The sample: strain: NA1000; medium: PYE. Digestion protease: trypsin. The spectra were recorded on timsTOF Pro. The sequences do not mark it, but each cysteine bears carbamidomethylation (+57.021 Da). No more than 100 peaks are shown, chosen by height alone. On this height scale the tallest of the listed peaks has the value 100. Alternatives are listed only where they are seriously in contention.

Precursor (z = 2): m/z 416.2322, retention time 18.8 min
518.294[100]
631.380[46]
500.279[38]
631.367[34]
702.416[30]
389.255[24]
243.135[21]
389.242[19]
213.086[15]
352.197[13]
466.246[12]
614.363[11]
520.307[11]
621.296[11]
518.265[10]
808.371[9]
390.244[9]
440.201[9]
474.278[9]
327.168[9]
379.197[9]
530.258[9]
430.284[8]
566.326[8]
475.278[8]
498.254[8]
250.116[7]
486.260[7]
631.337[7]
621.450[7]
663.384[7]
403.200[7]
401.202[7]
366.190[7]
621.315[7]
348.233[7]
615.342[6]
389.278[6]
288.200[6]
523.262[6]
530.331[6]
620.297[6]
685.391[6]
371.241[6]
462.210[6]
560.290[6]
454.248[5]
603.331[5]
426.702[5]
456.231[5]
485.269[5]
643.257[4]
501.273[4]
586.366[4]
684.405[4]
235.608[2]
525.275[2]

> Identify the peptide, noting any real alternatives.
EAIETIR (near certain, 98%)

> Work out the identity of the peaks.
243.135	internal IE
288.200	y2+
371.241	y3-H2O+
389.255	y3+
500.279	y4-H2O+
501.273	y4-NH3+
518.294	y4+
631.380	y5+
684.405	y6-H2O+
685.391	y6-NH3+
702.416	y6+

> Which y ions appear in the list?
y2, y3, y4, y5 and y6.

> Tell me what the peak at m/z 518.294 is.
That's y4+ at m/z 518.294, in other words the last 4 residues (ETIR), charge 1+.

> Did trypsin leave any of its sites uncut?
It has none.

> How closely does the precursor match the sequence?
The mass error is +0.1 ppm, as the calculated m/z is 416.2322.